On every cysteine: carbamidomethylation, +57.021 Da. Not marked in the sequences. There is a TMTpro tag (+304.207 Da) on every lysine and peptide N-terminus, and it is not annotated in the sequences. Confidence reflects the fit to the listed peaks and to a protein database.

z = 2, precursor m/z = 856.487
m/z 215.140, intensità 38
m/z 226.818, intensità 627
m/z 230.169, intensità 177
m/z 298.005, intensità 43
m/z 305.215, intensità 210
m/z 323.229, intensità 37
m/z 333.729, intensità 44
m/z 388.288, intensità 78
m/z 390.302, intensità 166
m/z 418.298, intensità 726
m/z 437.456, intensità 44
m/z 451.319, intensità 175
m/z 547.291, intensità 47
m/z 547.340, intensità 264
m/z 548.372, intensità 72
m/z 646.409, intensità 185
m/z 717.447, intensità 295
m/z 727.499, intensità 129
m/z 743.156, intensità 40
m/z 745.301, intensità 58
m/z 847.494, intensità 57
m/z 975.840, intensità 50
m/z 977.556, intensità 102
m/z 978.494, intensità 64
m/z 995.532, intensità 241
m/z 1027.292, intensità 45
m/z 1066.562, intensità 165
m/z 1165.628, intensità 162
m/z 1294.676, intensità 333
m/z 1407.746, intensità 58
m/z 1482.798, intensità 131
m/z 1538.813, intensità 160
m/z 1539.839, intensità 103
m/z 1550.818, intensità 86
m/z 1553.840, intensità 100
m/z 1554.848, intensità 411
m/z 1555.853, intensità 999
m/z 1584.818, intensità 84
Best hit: IEVAPYITAQFR 0.90
Modifications: only the fixed ones | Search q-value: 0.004 | Protein's organism: Bdellovibrio bacteriovorus | Observed mass: 1710.959 Da
Annotated peaks: 995.53 y8; 1066.56 y9; 1165.63 y10; 1294.68 y11; 418.30 b1; 547.34 b2; 646.41 b3; 717.45 b4; 977.56 b6; 978.49 y8-NH3; 390.30 a1; 215.14 int IT; 305.22 whole tag

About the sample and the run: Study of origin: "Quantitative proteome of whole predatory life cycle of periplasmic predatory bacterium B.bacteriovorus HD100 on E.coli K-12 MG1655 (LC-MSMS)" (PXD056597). Organism of origin: Bdellovibrio bacteriovorus HD100. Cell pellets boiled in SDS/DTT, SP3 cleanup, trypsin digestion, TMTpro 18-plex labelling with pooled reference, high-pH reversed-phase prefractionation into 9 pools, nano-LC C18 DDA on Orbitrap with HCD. Conditions of this sample: strain: HD100 and K-12 MG1655; material: cell pellet; genotype: wild type; medium: Ca/HEPES buffer. Proteins were proteolysed with trypsin. Acquired on Orbitrap Fusion Lumos.